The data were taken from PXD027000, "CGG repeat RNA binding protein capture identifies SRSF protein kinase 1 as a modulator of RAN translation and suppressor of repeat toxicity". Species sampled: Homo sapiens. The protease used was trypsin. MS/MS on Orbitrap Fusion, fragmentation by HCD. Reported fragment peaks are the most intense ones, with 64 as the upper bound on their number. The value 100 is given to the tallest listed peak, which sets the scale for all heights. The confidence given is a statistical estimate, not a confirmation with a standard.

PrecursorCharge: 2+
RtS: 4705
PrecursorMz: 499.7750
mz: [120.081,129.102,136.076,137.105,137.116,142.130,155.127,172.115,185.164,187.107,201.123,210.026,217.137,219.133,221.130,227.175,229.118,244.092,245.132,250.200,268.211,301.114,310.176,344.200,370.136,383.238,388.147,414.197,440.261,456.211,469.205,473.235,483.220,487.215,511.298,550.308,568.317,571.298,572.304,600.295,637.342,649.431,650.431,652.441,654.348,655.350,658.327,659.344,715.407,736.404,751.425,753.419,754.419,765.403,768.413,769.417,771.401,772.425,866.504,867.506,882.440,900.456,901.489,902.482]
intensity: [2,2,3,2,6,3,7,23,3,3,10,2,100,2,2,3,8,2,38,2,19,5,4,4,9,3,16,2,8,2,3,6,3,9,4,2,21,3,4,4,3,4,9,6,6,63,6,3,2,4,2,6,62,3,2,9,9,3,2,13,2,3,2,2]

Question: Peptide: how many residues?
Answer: Number of residues: 10.

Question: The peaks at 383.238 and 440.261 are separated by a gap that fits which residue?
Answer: Difference 57.023, in line with glycine (G) (residue mass 57.021).

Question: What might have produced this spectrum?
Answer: MLVSGAGDIK[Label:13C(6)15N(2)] (99%)

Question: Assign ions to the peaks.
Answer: [(137.116, "y1-H2O"), (155.127, "y1"), (187.107, "internal VS"), (201.123, "internal DI-CO"), (217.137, "a2"), (229.118, "internal DI"), (244.092, "internal AGD"), (245.132, "b2"), (250.200, "y2-H2O"), (268.211, "y2"), (301.114, "internal GAGD"), (344.200, "b3"), (383.238, "y3"), (440.261, "y4"), (511.298, "y5"), (550.308, "y6-H2O"), (568.317, "y6"), (637.342, "y7-H2O"), (655.350, "y7"), (736.404, "y8-H2O"), (754.419, "y8"), (867.506, "y9")]

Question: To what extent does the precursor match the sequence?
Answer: Error in ppm: -0.3 (calculated m/z 499.7752).

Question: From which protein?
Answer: T-complex protein 1 subunit zeta (CCT6A, P40227), residues 46 to 55 (shared; other genes: 1).